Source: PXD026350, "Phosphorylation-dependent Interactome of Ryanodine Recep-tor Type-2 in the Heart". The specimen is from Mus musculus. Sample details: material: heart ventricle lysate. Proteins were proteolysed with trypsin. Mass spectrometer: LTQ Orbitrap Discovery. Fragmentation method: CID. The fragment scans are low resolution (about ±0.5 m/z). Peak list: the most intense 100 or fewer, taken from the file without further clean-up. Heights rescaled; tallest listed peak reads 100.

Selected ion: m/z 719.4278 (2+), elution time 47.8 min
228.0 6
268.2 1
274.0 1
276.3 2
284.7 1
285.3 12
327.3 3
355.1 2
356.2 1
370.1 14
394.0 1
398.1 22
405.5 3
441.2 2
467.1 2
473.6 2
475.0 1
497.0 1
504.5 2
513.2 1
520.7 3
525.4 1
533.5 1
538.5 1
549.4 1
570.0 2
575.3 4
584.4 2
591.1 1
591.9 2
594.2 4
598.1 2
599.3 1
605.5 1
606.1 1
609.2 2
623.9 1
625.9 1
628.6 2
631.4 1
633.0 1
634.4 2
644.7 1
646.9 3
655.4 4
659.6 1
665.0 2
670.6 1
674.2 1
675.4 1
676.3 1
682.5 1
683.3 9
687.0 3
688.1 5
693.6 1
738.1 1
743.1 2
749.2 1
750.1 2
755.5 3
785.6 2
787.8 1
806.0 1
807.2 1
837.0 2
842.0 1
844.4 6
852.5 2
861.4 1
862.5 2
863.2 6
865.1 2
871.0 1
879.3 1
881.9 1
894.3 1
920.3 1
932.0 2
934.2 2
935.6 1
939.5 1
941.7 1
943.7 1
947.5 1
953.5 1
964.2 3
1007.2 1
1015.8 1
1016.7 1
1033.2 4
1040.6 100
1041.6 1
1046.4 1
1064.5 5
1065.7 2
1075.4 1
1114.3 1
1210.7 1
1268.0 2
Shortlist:
#1 [Carbamidomethyl]-LGGIPVGVIAVETR (0.90)
Modifications: carbamidomethylation on the N-terminus
Molecular formula: C64H112N18O19
Mass error: +4.1 ppm
Share of listed intensity explained: 54%
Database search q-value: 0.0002
From protein: Acetyl-CoA carboxylase 2 (Acacb, E9Q4Z2)
Protein positions: 2079-2092
Protein's organism: Mus musculus
Precursor neutral mass: 1436.841 Da
Order not fixed by the main ion series: L1-G2, P5-V6, G7-V8, A10-R14
Peak annotations:
y10 1040.6
b4 398.1
a4 370.1
b3 285.3
y8 844.4
b2 228.0
y6 688.1
b6 594.2
y5 575.3
y10 2+ 520.7
y10 iso1 1041.6